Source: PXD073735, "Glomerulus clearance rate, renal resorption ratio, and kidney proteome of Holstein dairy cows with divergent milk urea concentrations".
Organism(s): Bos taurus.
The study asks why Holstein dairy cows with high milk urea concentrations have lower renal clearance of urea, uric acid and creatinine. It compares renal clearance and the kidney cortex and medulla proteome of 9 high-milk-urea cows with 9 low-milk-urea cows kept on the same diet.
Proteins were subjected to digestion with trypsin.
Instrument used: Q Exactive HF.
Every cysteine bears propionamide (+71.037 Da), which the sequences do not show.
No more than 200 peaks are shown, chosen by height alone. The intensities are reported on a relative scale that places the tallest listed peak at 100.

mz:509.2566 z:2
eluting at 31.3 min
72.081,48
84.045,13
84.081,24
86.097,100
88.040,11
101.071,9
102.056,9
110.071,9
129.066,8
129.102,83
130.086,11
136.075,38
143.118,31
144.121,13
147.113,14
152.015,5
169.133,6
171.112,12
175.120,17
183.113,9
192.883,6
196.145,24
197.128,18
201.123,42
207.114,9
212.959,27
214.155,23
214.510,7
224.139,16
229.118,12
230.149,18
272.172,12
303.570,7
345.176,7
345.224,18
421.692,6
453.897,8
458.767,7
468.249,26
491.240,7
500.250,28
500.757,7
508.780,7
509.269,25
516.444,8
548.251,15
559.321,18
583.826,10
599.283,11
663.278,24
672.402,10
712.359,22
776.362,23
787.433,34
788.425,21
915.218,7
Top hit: QLLDEM(ox)PR
Assignment confidence: 99%
Formula: C42H72N12O15S | Calculated monoisotopic mass: 1016.4961 Da | Precursor mass error: +2.5 ppm | Matched intensity: 33% | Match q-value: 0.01 | Source protein: Bridging integrator 3 (BIN3, Q08DY1) | Position in protein: 178-185 | Taxon: Bos taurus | Residues whose order the peaks leave open: Q1-L2, E5-M6
Peak identities: 175.120 = y1+, 272.172 = y2+, 548.251 = y4+, 663.278 = y5+, 776.362 = y6+, 599.283 = y5-CH4SO+, 712.359 = y6-CH4SO+, 224.139 = b2-H2O+, 101.071 = a1+, 214.155 = a2+, 500.250 = precursor-H2O++, 84.045 = Imm-E-H2O, 86.097 = Imm-L/I, 88.040 = Imm-D, 102.056 = Imm-E, 500.757 = precursor-H2O++ 13C